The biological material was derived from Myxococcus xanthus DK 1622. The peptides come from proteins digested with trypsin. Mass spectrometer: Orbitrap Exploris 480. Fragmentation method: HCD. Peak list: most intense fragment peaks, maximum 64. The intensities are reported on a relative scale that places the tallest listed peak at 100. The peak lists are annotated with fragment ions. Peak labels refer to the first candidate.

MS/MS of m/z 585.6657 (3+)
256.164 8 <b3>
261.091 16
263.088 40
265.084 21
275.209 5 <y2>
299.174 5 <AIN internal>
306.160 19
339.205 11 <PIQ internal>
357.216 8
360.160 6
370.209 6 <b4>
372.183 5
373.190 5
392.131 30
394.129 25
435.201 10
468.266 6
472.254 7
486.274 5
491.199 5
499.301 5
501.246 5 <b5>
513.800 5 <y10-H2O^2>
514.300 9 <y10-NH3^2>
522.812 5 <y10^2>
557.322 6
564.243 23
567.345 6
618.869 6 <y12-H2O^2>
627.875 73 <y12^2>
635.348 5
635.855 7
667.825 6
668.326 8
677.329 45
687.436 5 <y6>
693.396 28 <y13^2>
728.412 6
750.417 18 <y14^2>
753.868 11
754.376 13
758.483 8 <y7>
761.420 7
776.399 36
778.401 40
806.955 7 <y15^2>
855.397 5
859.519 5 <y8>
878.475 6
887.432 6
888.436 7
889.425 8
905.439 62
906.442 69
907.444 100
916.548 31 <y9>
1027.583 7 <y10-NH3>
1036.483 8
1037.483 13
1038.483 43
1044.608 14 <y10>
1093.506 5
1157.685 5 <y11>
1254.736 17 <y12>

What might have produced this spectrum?
AAINMPIQGTAADLIKK [99%]
Probably mixed in: MMEVLEEMR (2+), giving b2 263.088 | y2 306.160 | b3 392.131 | y3 435.201 | b4 491.199 | y4 564.243 | y5 677.329 | y6 776.399 | y7 905.439 | y8 1036.483